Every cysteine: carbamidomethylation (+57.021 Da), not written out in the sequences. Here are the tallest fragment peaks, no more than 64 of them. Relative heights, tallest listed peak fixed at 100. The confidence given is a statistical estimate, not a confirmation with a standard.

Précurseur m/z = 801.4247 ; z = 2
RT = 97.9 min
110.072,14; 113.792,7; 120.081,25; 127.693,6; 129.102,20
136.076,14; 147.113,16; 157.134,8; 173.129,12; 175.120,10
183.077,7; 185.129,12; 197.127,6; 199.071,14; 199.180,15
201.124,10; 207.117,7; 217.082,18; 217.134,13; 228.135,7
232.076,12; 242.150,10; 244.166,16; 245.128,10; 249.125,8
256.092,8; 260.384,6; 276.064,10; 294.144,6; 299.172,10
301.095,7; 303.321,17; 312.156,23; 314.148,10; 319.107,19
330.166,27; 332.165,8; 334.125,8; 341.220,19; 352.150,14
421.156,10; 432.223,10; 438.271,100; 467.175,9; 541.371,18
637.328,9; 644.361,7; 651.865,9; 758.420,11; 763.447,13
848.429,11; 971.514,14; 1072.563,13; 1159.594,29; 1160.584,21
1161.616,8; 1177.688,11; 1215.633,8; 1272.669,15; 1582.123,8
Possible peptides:
* ESIISTGSEFLPPPK - 0.99
Precursor error: +0.0 ppm | Bond coverage: 9 of 14 | Residues whose order the peaks leave open: E1-S2, G7-L11
What each peak is:
110.072,14 (n/a); 113.792,7 (n/a); 120.081,25 (imm(F)); 127.693,6 (n/a); 129.102,20 (y1-18)
136.076,14 (n/a); 147.113,16 (y1); 157.134,8 (n/a); 173.129,12 (n/a); 175.120,10 (n/a)
183.077,7 (n/a); 185.129,12 (n/a); 197.127,6 (n/a); 199.071,14 (b2-18); 199.180,15 (n/a)
201.124,10 (n/a); 207.117,7 (n/a); 217.082,18 (b2); 217.134,13 (n/a); 228.135,7 (n/a)
232.076,12 (n/a); 242.150,10 (n/a); 244.166,16 (y2); 245.128,10 (n/a); 249.125,8 (n/a)
256.092,8 (n/a); 260.384,6 (n/a); 276.064,10 (n/a); 294.144,6 (n/a); 299.172,10 (n/a)
301.095,7 (n/a); 303.321,17 (n/a); 312.156,23 (b3-18); 314.148,10 (n/a); 319.107,19 (n/a)
330.166,27 (b3); 332.165,8 (n/a); 334.125,8 (n/a); 341.220,19 (y3); 352.150,14 (n/a)
421.156,10 (n/a); 432.223,10 (n/a); 438.271,100 (y4); 467.175,9 (n/a); 541.371,18 (n/a)
637.328,9 (n/a); 644.361,7 (n/a); 651.865,9 (n/a); 758.420,11 (n/a); 763.447,13 (n/a)
848.429,11 (n/a); 971.514,14 (y9); 1072.563,13 (y10); 1159.594,29 (y11); 1160.584,21 (n/a)
1161.616,8 (n/a); 1177.688,11 (n/a); 1215.633,8 (n/a); 1272.669,15 (y12); 1582.123,8 (n/a)

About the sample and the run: Enzyme used for proteolysis: trypsin. Spectra were acquired by HCD fragmentation.